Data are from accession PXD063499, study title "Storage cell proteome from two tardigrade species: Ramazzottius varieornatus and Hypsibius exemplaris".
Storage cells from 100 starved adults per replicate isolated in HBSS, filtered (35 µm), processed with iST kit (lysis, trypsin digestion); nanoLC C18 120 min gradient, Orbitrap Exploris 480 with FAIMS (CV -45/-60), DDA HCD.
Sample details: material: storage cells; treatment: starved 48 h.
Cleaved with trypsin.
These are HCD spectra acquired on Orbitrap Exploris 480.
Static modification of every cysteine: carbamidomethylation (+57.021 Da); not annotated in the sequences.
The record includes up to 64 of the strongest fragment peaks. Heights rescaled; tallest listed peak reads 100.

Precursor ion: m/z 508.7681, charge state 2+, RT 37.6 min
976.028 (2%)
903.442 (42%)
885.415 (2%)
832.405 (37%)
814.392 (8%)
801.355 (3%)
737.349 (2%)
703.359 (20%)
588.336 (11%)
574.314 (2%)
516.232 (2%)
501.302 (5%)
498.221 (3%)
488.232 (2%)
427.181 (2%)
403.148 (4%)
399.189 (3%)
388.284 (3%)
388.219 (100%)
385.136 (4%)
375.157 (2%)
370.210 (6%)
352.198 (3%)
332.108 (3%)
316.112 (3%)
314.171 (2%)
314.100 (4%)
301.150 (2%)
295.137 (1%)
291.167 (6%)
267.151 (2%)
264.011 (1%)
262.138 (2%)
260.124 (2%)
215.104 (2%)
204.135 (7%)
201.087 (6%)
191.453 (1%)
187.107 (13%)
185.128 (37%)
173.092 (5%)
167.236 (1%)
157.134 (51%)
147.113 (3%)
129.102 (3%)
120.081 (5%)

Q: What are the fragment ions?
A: 147.113 (y1), 204.135 (y2), 291.167 (y3), 388.219 (y4), 501.302 (y5), 588.336 (y6), 703.359 (y7), 832.405 (y8), 903.442 (y9), 185.128 (b2), 314.171 (b3), 516.232 (b5), 129.102 (y1-H2O), 187.107 (y2-NH3), 370.210 (y4-H2O), 814.392 (y8-H2O), 498.221 (b5-H2O), 157.134 (a2), 488.232 (a5), 173.092 (internal-AE-CO), 201.087 (internal-AE), 314.100 (internal-EDS-H2O), 316.112 (internal-AED), 332.108 (internal-EDS), 403.148 (internal-AEDS)

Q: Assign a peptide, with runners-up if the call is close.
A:
* IAEDSIPSGK	confident

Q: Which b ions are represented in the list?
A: b2, b3 and b5.

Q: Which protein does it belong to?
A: Vitellogenin domain-containing protein (RvY_17524-1, A0A1D1W2G2, Ramazzottius varieornatus), residues 708 to 717.